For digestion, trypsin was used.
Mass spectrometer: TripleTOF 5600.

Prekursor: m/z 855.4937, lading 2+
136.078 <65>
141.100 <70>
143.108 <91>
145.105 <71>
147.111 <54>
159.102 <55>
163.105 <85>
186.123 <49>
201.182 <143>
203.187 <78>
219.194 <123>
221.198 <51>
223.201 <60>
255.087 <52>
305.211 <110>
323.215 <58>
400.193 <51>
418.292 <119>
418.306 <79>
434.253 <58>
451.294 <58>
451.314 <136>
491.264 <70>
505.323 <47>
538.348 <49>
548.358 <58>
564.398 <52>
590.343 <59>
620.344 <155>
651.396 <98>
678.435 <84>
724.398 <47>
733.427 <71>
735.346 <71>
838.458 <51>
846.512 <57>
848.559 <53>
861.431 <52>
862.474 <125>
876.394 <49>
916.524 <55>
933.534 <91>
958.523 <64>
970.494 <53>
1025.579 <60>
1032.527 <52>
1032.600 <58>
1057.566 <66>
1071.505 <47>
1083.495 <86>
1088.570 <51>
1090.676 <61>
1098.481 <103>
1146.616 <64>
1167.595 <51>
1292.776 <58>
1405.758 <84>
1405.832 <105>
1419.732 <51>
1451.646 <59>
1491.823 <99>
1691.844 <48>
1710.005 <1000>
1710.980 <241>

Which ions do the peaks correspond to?
m/z 1710.005: p
m/z 1710.980: p 13C
m/z 620.344: b(3)
m/z 451.314: y(1)
m/z 862.474: b(5)
m/z 418.292: b(1)
m/z 305.211: tag ion
m/z 933.534: b(6)
m/z 678.435: y(3)
m/z 733.427: b(4)
m/z 1146.616: b(8)
m/z 1090.676: y(7)
m/z 1032.600: b(7)
m/z 1292.776: y(9)
m/z 846.512: p-H2O^2
m/z 848.559: y(5)
m/z 564.398: y(2)
m/z 505.323: b(2)

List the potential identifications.
[+304.2054]-ISDLEAVNLK[+304.2054]
Est. probability: 99%
Other contenders: n/a

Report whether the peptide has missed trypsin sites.
No.

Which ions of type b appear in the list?
b1, b2, b3, b4, b5, b6, b7 and b8.